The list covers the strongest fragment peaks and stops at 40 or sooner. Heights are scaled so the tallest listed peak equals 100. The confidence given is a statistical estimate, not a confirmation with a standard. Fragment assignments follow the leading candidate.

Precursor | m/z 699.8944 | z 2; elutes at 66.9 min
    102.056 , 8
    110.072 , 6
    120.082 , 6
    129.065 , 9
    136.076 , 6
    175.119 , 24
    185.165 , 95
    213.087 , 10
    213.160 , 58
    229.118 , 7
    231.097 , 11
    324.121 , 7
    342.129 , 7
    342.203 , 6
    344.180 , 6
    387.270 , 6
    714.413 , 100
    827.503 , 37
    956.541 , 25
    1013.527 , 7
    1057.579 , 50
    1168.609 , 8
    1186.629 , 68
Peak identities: y1 +R (175.119); y3 +VL (387.270); y6 +PTE (714.413); y7 +L (827.503); y8 +E (956.541); y9 +T (1057.579); y10 +E (1186.629); b2 +IV (213.160); b3 +E (342.203); y10-H2O (1168.609); a2 (185.165); internal ET-H2O (213.087); internal VE (229.118); internal ET (231.097); internal TEL (344.180); imm(E) (102.056)
Match: IVETELPTEVLR
Confidence: confident, 99%
Modifications: none
Molecular formula: C62H107N15O21
Calculated mass: 1397.7766 Da
Share of listed intensity explained: 91%
Cleavages seen: 7 of 11
Observed mass: 1397.774 Da

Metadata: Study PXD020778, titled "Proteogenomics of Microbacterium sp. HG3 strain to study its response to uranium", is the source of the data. Taxon: Microbacterium sp. Recorded for this sample: strain: HG3. Protease: trypsin. Acquired on Q Exactive HF.